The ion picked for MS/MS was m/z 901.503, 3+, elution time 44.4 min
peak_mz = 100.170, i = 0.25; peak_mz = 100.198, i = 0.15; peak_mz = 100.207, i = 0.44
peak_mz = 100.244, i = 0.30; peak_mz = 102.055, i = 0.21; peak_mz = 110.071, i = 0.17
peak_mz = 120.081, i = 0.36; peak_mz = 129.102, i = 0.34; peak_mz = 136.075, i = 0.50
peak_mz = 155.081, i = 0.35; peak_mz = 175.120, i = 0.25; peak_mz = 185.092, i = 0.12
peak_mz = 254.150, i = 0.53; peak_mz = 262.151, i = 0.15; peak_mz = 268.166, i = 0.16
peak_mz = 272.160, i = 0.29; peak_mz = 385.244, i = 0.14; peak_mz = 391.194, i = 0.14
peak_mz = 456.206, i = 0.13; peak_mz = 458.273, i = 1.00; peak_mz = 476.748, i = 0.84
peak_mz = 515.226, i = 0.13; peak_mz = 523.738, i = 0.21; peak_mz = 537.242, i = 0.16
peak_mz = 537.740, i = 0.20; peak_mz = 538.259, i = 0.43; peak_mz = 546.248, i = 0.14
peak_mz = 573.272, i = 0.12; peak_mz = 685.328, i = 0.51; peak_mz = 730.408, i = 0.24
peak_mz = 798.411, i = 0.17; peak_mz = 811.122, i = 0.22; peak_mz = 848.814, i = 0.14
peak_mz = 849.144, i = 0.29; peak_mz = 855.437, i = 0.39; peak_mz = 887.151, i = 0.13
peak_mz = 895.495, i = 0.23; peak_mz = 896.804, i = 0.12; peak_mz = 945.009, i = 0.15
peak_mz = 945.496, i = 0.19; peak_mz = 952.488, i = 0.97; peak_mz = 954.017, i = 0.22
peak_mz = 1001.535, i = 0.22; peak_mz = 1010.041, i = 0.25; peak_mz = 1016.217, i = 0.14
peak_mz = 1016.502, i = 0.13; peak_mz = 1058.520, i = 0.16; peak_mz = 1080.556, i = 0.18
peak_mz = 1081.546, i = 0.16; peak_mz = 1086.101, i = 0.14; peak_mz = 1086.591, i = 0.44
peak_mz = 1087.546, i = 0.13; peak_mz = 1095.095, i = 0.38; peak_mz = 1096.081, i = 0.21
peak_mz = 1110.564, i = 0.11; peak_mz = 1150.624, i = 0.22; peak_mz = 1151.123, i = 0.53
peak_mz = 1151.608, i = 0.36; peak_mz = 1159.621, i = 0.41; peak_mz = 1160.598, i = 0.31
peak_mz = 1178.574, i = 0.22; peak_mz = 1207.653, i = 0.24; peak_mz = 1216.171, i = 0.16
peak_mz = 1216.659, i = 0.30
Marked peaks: 458.273: y8++, 254.150: b3-H2O, 1151.123: y20-NH3++, 136.075: immonium Y, 1086.591: y19-NH3++, 1159.621: y20++, 1095.095: y19++, 272.160: b3, 849.144: y22+++ M+1, 175.120: y1, 1010.041: y17++, 1207.653: y21-NH3++, 895.495: prec-H2O+++, 1001.535: y17-NH3++, 1150.624: y20-H2O++, 102.055: immonium E, 1216.171: y21++, 945.009: y16-NH3++, 848.814: y22+++, 385.244: b4, 1086.101: y19-H2O++
Top candidate: ASIIEGLISQEYIVRDGRELLATR
Estimated confidence: probable
Mods: none; Bond coverage: 7 of 23; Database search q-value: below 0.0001; Protein: DNA topoisomerase (Amuc_0898, B2UQJ6); Location: 537-560; Measured neutral mass: 2701.487 Da

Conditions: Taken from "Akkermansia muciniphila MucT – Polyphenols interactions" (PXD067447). The sample under study is from Akkermansia muciniphila ATCC BAA-835. Sample conditions: strain: MucT (ATCC BAA-835); material: cells; medium: basal medium; treatment: vehicle control; time: 21 h. Proteins were cut into peptides with trypsin. Tandem mass spectra were obtained on Orbitrap Exploris 480 by means of HCD fragmentation.